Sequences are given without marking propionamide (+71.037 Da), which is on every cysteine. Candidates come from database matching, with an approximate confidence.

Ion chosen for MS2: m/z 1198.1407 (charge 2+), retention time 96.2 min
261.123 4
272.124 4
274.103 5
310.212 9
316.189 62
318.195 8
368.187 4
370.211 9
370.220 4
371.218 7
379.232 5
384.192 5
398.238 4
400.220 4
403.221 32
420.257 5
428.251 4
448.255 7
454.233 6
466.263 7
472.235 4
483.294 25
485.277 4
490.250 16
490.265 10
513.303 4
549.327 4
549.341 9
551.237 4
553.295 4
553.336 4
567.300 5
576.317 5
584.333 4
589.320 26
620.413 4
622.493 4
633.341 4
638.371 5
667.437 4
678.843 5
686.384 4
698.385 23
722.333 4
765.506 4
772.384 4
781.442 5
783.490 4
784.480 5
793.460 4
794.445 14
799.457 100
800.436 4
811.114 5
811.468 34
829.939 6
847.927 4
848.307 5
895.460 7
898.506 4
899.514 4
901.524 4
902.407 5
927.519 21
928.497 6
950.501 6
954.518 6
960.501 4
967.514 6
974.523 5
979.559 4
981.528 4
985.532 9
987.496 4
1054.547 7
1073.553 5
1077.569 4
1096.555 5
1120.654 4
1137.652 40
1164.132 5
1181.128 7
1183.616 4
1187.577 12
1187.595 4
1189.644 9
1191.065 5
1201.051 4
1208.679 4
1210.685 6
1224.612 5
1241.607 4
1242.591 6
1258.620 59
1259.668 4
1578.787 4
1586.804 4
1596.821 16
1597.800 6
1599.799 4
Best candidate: NAIAITNISSSDAPLQPLVSSPSL
Assignment confidence: confident
Elemental formula: C104H175N27O37
Monoisotopic mass: 2394.2642 Da
Matched intensity: 64%
Backbone bonds with an ion: 15 of 23
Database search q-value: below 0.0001
Protein's organism: Homo sapiens
Annotated peaks: internal SSP = 272.124, internal SDA = 274.103, internal PLV = 310.212, y3 = 316.189, b4 = 370.211, internal AITN = 400.220, y4 = 403.221, b5-17 = 466.263, y5-18 = 472.235, b5 = 483.294, y5 = 490.250, internal PLQPL = 549.341, b6 = 584.333, y6 = 589.320, b7 = 698.385, y8-18 = 781.442, b8-18 = 793.460, b8-17 = 794.445, y8 = 799.457, b8 = 811.468, b9 = 898.506, b9 13C = 899.514, y9 = 927.519, b10-18 = 967.514, b10 = 985.532, b11-18 = 1054.547, y11 = 1137.652, b12 = 1187.595, p-17^2 = 1189.644, y12 = 1208.679, b13-17 = 1241.607, b13 = 1258.620, b16-18 = 1578.787, b16 = 1596.821

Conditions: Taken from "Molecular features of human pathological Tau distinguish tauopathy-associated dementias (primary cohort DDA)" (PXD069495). Sample species: Homo sapiens. The sample: material: cerebral cortex; clinical group: chronic traumatic encephalopathy; extract: sarkosyl-insoluble fraction. The proteins underwent trypsin digestion. For these measurements the instrument was timsTOF Pro.